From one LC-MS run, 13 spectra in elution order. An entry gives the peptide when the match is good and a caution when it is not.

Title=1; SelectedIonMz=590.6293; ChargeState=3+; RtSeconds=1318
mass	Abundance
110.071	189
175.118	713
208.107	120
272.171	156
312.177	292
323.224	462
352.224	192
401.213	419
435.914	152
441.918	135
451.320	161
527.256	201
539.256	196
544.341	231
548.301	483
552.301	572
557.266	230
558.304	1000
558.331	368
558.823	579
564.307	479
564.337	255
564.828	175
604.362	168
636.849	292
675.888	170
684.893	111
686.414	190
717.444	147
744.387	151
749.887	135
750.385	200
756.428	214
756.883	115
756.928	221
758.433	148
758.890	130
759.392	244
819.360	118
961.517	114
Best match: [+304.2071]-RLEISPDSS[+79.9663]PER - 75% or [+304.2071]-RLEISPDS[+79.9663]SPER - 10%
Positional isomers that this scan does not fully resolve.
What each peak is for the leading candidate: 175.118 is y1+ | 401.213 is y3+ | 352.224 is b3++ | 558.331 is b7++ | 557.266 is y5-H3PO4+ | 686.414 is b3-NH3+

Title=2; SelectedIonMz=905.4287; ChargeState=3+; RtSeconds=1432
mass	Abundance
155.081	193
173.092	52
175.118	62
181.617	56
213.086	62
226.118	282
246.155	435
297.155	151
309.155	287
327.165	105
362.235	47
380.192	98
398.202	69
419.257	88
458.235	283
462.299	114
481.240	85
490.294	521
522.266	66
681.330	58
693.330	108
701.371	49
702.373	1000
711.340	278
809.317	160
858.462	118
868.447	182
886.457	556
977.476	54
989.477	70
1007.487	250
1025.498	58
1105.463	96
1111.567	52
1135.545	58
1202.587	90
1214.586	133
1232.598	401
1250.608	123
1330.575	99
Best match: [+304.2071]-GGAPDPSPGATATPGAPAQPSS[+79.9663]PDAR - 85% or [+304.2071]-GGAPDPSPGATATPGAPAQPS[+79.9663]SPDAR - 15%
Positional isomers that this scan does not fully resolve.
Theoretical neutral mass: 2713.2669 Da | Precursor mass error: -1.0 ppm | Cleavages seen: 12 of 25
What each peak is for the leading candidate: 175.118 is y1+ | 246.155 is y2+ | 458.235 is y4+ | 809.317 is y7+ | 1105.463 is y10+ | 1330.575 is y13+ | 362.235 is b1+ | 419.257 is b2+ | 490.294 is b3+ | 702.373 is b5+ | 886.457 is b7+ | 1111.567 is b10+ | 711.340 is y7-H3PO4+ | 1007.487 is y10-H3PO4+ | 1135.545 is y12-H3PO4+ | 1232.598 is y13-H3PO4+ | 868.447 is b7-H2O+ | 462.299 is a3+ | 858.462 is a7+ | 155.081 is internal-PG | 173.092 is internal-AT | 213.086 is internal-PD | 226.118 is internal-QP | 297.155 is internal-PAQ | 327.165 is internal-PGAT | 398.202 is internal-PGATA | 481.240 is internal-PAQPS | 522.266 is internal-PGAPAQ

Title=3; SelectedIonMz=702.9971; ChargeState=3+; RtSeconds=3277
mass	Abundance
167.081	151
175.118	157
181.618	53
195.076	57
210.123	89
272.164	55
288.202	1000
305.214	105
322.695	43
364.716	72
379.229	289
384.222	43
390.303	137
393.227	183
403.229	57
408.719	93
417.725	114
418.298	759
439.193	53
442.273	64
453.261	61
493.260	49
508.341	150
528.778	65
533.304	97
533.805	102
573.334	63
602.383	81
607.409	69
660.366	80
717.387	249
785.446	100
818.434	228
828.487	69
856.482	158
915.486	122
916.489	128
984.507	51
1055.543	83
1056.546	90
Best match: [+304.2071]-LPSGS[+79.9663]GAAS[+79.9663]PTGSAVDIR - 90% or [+304.2071]-LPS[+79.9663]GSGAAS[+79.9663]PTGSAVDIR - 10%
Positional isomers that this scan does not fully resolve.
Theoretical neutral mass: 2105.9720 Da | Precursor mass error: -1.2 ppm | Cleavages seen: 10 of 17
What each peak is for the leading candidate: 175.118 is y1+ | 288.202 is y2+ | 403.229 is y3+ | 573.334 is y5+ | 660.366 is y6+ | 717.387 is y7+ | 818.434 is y8+ | 915.486 is y9+ | 418.298 is b1+ | 602.383 is b3+ | 984.507 is y10-H3PO4+ | 1055.543 is y11-H3PO4+ | 785.446 is b6-H3PO4+ | 856.482 is b7-H3PO4+ | 390.303 is a1+ | 305.214 is tag ion | 916.489 is y9+ 13C | 1056.546 is y11-H3PO4+ 13C

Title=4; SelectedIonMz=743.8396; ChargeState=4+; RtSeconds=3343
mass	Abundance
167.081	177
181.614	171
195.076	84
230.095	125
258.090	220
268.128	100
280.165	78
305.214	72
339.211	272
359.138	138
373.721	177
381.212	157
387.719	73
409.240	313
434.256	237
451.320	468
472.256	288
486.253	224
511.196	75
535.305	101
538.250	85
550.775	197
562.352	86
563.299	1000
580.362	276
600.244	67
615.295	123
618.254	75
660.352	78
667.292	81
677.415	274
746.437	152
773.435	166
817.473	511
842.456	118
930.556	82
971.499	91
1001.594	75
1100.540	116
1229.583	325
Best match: [+304.2071]-EEPLS[+79.9663]EEEPC[+57.0215]TSTAIAS[+79.9663]PEK[+304.2071] - 99%
Theoretical neutral mass: 2971.3308 Da | Precursor mass error: -0.5 ppm | Cleavages seen: 7 of 19
What each peak is: 451.320 is y1+ | 580.362 is y2+ | 677.415 is y3+ | 339.211 is y3++ | 434.256 is b1+ | 563.299 is b2+ | 660.352 is b3+ | 773.435 is b4+ | 562.352 is y2-H2O+ | 746.437 is y4-H3PO4+ | 373.721 is y4-H3PO4++ | 817.473 is y5-H3PO4+ | 409.240 is y5-H3PO4++ | 930.556 is y6-H3PO4+ | 1001.594 is y7-H3PO4+ | 842.456 is b5-H3PO4+ | 971.499 is b6-H3PO4+ | 1100.540 is b7-H3PO4+ | 1229.583 is b8-H3PO4+ | 535.305 is a2+ | 230.095 is internal-PC[+57.0215]-CO | 258.090 is internal-PC[+57.0215] | 359.138 is internal-PC[+57.0215]T | 618.254 is internal-PC[+57.0215]TSTA | 305.214 is tag ion

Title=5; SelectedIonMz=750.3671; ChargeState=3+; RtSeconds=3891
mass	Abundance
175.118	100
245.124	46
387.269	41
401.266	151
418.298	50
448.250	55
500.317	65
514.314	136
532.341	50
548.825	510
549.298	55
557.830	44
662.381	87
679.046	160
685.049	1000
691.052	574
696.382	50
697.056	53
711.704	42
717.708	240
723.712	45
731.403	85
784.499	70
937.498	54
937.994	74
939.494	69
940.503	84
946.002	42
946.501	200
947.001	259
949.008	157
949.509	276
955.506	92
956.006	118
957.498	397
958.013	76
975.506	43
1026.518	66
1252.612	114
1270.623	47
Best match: [+304.2071]-LGGLRPES[+79.9663]PES[+79.9663]LTSVSR - 99%
Theoretical neutral mass: 2248.0826 Da | Precursor mass error: -1.4 ppm | Cleavages seen: 8 of 16
What each peak is: 175.118 is y1+ | 448.250 is y4+ | 549.298 is y5+ | 662.381 is y6+ | 418.298 is b1+ | 532.341 is b3+ | 401.266 is b5++ | 514.314 is b7++ | 245.124 is y2-NH3+ | 731.403 is y7-H3PO4+ | 957.498 is y9-H3PO4+ | 784.499 is b5-NH3+ | 548.825 is b8-H3PO4++ | 717.708 is p-H3PO4+++

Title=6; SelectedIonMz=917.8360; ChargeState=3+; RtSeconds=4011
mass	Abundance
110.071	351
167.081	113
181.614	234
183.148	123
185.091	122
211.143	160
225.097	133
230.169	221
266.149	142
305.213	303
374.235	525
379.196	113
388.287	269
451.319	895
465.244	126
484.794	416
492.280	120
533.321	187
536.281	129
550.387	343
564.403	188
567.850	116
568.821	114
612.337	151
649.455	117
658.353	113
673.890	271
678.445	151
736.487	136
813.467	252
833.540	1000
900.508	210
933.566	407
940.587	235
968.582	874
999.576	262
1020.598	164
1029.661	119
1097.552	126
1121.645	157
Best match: [+304.2071]-S[+79.9663]PTLSQVHSPLVTSPSANLK[+304.2071] - 95%
Theoretical neutral mass: 2750.4865 Da | Precursor mass error: -0.1 ppm | Cleavages seen: 7 of 19
What each peak is: 451.319 is y1+ | 564.403 is y2+ | 678.445 is y3+ | 933.566 is y6+ | 1020.598 is y7+ | 1121.645 is y8+ | 1097.552 is b7+ | 900.508 is b6-H3PO4+ | 999.576 is b7-H3PO4+ | 568.821 is b8-H3PO4++ | 612.337 is b9-H3PO4++ | 110.071 is immonium H | 305.213 is tag ion

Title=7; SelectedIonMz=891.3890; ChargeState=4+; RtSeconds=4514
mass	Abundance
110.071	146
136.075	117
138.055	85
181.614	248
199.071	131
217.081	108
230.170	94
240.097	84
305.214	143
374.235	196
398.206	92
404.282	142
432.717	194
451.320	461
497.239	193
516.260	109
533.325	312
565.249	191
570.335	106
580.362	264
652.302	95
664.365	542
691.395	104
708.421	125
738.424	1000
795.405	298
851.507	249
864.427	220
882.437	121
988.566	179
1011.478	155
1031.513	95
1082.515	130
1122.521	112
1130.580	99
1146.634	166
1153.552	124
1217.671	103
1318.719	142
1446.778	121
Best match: [+304.2071]-VEMMSEAALNGNGDDLNNYDS[+79.9663]DDQEK[+304.2071] - 90%
Theoretical neutral mass: 3561.5410 Da | Precursor mass error: -4.0 ppm | Cleavages seen: 11 of 25
What each peak is: 451.320 is y1+ | 580.362 is y2+ | 708.421 is y3+ | 404.282 is b1+ | 533.325 is b2+ | 664.365 is b3+ | 795.405 is b4+ | 882.437 is b5+ | 1011.478 is b6+ | 1082.515 is b7+ | 1153.552 is b8+ | 691.395 is y3-NH3+ | 1122.521 is y7-H3PO4+ | 864.427 is b5-H2O+ | 199.071 is internal-SE-H2O | 217.081 is internal-SE | 136.075 is immonium Y | 305.214 is tag ion

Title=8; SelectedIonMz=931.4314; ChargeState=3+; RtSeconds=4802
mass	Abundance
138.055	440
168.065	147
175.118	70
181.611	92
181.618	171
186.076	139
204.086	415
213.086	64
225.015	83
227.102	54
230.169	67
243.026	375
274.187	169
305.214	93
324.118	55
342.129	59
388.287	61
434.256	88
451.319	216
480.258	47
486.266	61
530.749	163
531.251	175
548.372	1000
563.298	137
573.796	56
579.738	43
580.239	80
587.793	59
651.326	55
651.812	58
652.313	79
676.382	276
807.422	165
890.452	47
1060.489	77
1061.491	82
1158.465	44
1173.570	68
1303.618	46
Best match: [+304.2071]-EELMS[+79.9663]S[+79.9663]DLEETAGSTSIPK[+304.2071] - 55% or [+304.2071]-EELMS[+79.9663]SDLEETAGSTS[+79.9663]IPK[+304.2071] - 10% or [+304.2071]-EELMS[+79.9663]SDLEETAGS[+79.9663]TSIPK[+304.2071] - 5% or [+304.2071]-EELMS[+79.9663]SDLEETAGST[+79.9663]SIPK[+304.2071] - 5%
Positional isomers that this scan does not fully resolve.
What each peak is for the leading candidate: 451.319 is y1+ | 548.372 is y2+ | 434.256 is b1+ | 563.298 is b2+ | 676.382 is b3+ | 807.422 is b4+ | 1158.465 is b7-H3PO4+ | 305.214 is tag ion

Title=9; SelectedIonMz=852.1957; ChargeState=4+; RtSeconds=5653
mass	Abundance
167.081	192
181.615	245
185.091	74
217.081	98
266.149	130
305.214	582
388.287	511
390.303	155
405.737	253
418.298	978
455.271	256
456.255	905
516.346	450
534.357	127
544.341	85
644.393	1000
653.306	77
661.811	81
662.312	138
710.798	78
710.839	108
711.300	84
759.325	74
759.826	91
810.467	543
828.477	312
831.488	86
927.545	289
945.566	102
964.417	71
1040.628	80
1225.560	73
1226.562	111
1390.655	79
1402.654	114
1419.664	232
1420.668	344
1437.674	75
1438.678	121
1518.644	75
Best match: [+304.2071]-LPEPSVLSEVTK[+304.2071]PPPC[+57.0215]LENSS[+79.9663]PPSR - 75% or [+304.2071]-LPEPSVLSEVTK[+304.2071]PPPC[+57.0215]LENS[+79.9663]SPPSR - 15%
Positional isomers that this scan does not fully resolve.
What each peak is for the leading candidate: 456.255 is y4+ | 710.798 is y12++ | 759.325 is y13++ | 418.298 is b1+ | 644.393 is b3+ | 828.477 is b5+ | 927.545 is b6+ | 1040.628 is b7+ | 1225.560 is y11-H3PO4+ | 661.811 is y12-H3PO4++ | 1419.664 is y13-H3PO4+ | 810.467 is b5-H2O+ | 390.303 is a1+ | 167.081 is internal-PS-H2O | 185.091 is internal-PS | 217.081 is internal-SE | 516.346 is internal-TK[+304.2071]-H2O | 534.357 is internal-TK[+304.2071] | 305.214 is tag ion | 711.300 is y12++ 13C | 759.826 is y13++ 13C | 1226.562 is y11-H3PO4+ 13C | 1420.668 is y13-H3PO4+ 13C

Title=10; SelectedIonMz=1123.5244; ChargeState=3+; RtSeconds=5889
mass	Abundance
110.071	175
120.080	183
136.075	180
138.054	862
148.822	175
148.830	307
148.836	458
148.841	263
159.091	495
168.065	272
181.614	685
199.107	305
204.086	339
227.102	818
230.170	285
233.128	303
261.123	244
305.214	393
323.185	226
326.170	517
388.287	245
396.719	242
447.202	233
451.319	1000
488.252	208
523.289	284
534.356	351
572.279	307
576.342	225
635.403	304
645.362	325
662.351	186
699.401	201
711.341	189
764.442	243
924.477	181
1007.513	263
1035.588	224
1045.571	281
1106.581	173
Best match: [+304.2071]-RDS[+79.9663]FIGTPYWMAPEVVM[+15.9949]C[+57.0215]ETM[+15.9949]K[+304.2071] - 70% or [+304.2071]-RDS[+79.9663]FIGTPYWM[+15.9949]APEVVMC[+57.0215]ETM[+15.9949]K[+304.2071] - 15%
Positional isomers that this scan does not fully resolve.
What each peak is for the leading candidate: 451.319 is y1+ | 699.401 is y3+ | 576.342 is b2+ | 711.341 is b9++ | 534.356 is y2-CH4SO+ | 635.403 is y3-CH4SO+ | 764.442 is y4-CH4SO+ | 924.477 is y5-CH4SO+ | 645.362 is b3-H3PO4+ | 323.185 is b3-H3PO4++ | 396.719 is b4-H3PO4++ | 572.279 is b7-H2O++ | 662.351 is b9-H3PO4++ | 326.170 is internal-PEV | 447.202 is internal-PYW | 120.080 is immonium F | 136.075 is immonium Y | 159.091 is immonium W | 305.214 is tag ion

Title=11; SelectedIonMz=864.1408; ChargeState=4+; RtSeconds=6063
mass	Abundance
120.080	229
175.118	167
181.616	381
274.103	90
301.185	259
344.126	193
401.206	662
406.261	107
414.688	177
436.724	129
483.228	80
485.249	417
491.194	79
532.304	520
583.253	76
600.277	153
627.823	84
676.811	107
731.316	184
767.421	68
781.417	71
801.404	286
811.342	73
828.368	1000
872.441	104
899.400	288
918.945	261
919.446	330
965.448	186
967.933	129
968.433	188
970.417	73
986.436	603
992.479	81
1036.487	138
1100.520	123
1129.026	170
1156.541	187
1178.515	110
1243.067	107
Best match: [+304.2071]-TGS[+79.9663]PGDAPERPPLC[+57.0215]DFSEGLSAPMDFYR - 98%
Theoretical neutral mass: 3452.5379 Da | Precursor mass error: -1.1 ppm | Cleavages seen: 11 of 27
What each peak is: 175.118 is y1+ | 485.249 is y3+ | 600.277 is y4+ | 731.316 is y5+ | 828.368 is y6+ | 414.688 is y6++ | 986.436 is y8+ | 1156.541 is y10+ | 406.261 is b1+ | 970.417 is b7+ | 676.811 is b10++ | 967.933 is b15++ | 583.253 is y4-NH3+ | 811.342 is y6-NH3+ | 968.433 is y8-H2O+ | 532.304 is b3-H3PO4+ | 801.404 is b6-H3PO4+ | 872.441 is b7-H3PO4+ | 627.823 is b10-H3PO4++ | 781.417 is b13-H3PO4++ | 918.945 is b15-H3PO4++ | 992.479 is b16-H3PO4++ | 1100.520 is b18-H3PO4++ | 1129.026 is b19-H3PO4++ | 274.103 is internal-SEG | 344.126 is internal-PMD | 491.194 is internal-PMDF | 120.080 is immonium F | 919.446 is b15-H3PO4++ 13C

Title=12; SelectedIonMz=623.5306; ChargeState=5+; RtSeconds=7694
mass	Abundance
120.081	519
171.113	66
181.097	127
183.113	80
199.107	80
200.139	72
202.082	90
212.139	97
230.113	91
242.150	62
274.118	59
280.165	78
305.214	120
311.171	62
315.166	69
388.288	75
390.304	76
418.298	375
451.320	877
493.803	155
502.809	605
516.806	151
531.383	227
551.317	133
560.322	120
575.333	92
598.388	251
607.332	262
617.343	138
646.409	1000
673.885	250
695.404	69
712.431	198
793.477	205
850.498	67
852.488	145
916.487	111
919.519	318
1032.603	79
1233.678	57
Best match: [+304.2071]-LLDFGS[+79.9663]LSNLQVTQPTVGM[+15.9949]NFK[+304.2071] - 95%
Theoretical neutral mass: 3112.6165 Da | Precursor mass error: +0.0 ppm | Cleavages seen: 10 of 21
What each peak is: 451.320 is y1+ | 598.388 is y2+ | 712.431 is y3+ | 916.487 is y5+ | 607.332 is y8++ | 418.298 is b1+ | 531.383 is b2+ | 646.409 is b3+ | 793.477 is b4+ | 850.498 is b5+ | 695.404 is y3-NH3+ | 852.488 is y5-CH4SO+ | 575.333 is y8-CH4SO++ | 919.519 is b6-H3PO4+ | 1032.603 is b7-H3PO4+ | 1233.678 is b9-H3PO4+ | 390.304 is a1+ | 171.113 is internal-PT-CO | 181.097 is internal-PT-H2O | 199.107 is internal-PT | 202.082 is internal-SN | 230.113 is internal-TQ | 242.150 is internal-LQ | 315.166 is internal-LSN | 120.081 is immonium F | 305.214 is tag ion

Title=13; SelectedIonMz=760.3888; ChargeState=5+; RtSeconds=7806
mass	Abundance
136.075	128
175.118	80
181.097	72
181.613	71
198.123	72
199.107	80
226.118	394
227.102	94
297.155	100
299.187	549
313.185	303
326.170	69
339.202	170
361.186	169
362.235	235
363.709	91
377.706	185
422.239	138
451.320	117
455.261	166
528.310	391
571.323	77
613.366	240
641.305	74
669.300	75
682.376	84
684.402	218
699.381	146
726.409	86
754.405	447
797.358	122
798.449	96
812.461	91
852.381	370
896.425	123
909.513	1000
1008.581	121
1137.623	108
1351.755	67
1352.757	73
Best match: [+304.2071]-GPS[+79.9663]PEPPPS[+79.9663]PLQVPTYPQLTLEVPQAPEVLR - 75% or [+304.2071]-GPS[+79.9663]PEPPPSPLQVPT[+79.9663]YPQLTLEVPQAPEVLR - 10%
Positional isomers that this scan does not fully resolve.
What each peak is for the leading candidate: 175.118 is y1+ | 613.366 is y5+ | 684.402 is y6+ | 812.461 is y7+ | 909.513 is y8+ | 455.261 is y8++ | 1008.581 is y9+ | 1137.623 is y10+ | 1351.755 is y12+ | 362.235 is b1+ | 852.381 is b5+ | 528.310 is b3-H3PO4+ | 754.405 is b5-H3PO4+ | 181.097 is internal-PT-H2O | 198.123 is internal-PQ-CO | 199.107 is internal-PT | 226.118 is internal-PQ | 227.102 is internal-PE | 297.155 is internal-PQA | 326.170 is internal-EVP | 339.202 is internal-PLQ | 669.300 is internal-PPPS[+79.9663]PL | 682.376 is internal-PQLTLE | 136.075 is immonium Y | 1352.757 is y12+ 13C

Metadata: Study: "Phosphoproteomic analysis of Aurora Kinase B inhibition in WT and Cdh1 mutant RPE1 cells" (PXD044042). The sample comes from Homo sapiens. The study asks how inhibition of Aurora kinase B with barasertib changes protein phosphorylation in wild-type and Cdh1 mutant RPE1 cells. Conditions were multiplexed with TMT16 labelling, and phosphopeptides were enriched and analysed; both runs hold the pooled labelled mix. Urea lysis, reduction/alkylation, LysC/trypsin digestion, TMT16 labelling, pooling, Fe-NTA phosphopeptide enrichment, StageTip desalting; hrMS2 on Orbitrap Eclipse (flow-through fractionated by basic reverse phase for RTS-SPS-MS3). Conditions of this sample: strain: RPE1; material: cells; tmt mix: wild type and Cdh1 mutant, barasertib and untreated. Enzyme: trypsin. The mass spectrometer used was Orbitrap Eclipse, with HCD as the fragmentation method.